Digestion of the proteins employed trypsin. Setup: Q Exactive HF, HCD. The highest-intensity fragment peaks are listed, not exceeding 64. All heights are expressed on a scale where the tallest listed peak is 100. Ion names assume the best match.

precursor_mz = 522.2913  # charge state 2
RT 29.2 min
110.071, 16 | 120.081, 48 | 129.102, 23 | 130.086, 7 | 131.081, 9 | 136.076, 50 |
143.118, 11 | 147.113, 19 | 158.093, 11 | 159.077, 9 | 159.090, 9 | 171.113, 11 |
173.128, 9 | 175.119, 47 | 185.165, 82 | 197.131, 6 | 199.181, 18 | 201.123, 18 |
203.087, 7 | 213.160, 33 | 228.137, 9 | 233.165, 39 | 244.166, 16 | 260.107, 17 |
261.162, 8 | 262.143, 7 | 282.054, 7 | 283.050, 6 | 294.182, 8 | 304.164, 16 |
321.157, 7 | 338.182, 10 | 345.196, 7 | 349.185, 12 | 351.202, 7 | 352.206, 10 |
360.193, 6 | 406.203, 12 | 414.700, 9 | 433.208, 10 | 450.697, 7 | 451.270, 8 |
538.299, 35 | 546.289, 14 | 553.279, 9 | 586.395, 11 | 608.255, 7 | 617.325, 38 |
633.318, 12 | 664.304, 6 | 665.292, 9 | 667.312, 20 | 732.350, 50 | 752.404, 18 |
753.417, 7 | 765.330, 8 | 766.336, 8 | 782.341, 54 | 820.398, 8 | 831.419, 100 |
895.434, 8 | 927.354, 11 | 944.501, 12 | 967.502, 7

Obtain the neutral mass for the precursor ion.
1042.568 Da, obtained as 2 × (m/z − 1.00728).

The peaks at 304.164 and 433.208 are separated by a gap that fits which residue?
Gap 129.044: glutamate (E), residue mass 129.043.

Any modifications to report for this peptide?
No.

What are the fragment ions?
y1+ (175.12), y2+ (304.16), y3+ (433.21), y4+ (546.29), y5+ (617.33), y6+ (732.35), y7+ (831.42), y8+ (944.50), b2+ (213.16), y1-NH3+ (158.09), a2+ (185.17)

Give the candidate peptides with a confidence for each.
1) VIVDALEER	very strong

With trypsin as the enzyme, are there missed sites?
No.

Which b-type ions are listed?
b2.

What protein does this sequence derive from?
Tripartite motif-containing protein 29 (TRIM29, A0A3Q1MGC2), residues 345 to 353 (shared; other genes: 1).